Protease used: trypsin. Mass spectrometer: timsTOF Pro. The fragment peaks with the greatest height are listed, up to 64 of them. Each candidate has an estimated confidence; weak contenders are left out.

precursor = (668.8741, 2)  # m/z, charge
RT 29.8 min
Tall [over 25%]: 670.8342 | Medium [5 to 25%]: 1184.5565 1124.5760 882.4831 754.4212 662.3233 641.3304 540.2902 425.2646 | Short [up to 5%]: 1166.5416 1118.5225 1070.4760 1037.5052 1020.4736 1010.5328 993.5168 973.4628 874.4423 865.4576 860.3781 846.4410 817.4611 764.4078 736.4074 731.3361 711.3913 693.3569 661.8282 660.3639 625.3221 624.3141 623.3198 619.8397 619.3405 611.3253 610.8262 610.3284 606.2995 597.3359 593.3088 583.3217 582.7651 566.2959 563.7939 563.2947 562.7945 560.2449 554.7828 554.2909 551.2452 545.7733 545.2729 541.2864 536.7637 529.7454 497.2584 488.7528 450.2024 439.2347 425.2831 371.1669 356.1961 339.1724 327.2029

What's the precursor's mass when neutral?
M = (m/z − 1.00728) × 2 = 1335.734 Da.

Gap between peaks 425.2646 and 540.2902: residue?
The spacing comes out at 115.0256. That corresponds to asparagine (N) with deamidation, residue mass 115.0269.

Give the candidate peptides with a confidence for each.
1. VLNQQLTN[+0.9840]HIR, probability 99%

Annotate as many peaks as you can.
b3 = 327.2029, internal LNQ = 356.1961, internal NQQ = 371.1669, y3 = 425.2646, y8-NH3++ = 497.2584, y4 = 540.2902, y9-NH3++ = 554.2909, y9++ = 562.7945, y9++ isotope = 563.2947, b5-NH3 = 566.2959, b5 = 583.3217, y10-H2O++ = 610.3284, y10-NH3++ = 610.8262, y10-NH3++ isotope = 611.3253, y10++ = 619.3405, y10++ isotope = 619.8397, y5-H2O = 623.3198, y5-NH3 = 624.3141, y5 = 641.3304, precursor-NH3++ = 660.3639, y6-H2O = 736.4074, y6 = 754.4212, y7-NH3 = 865.4576, y7 = 882.4831, y8-NH3 = 993.5168, y8 = 1010.5328, y9 = 1124.5760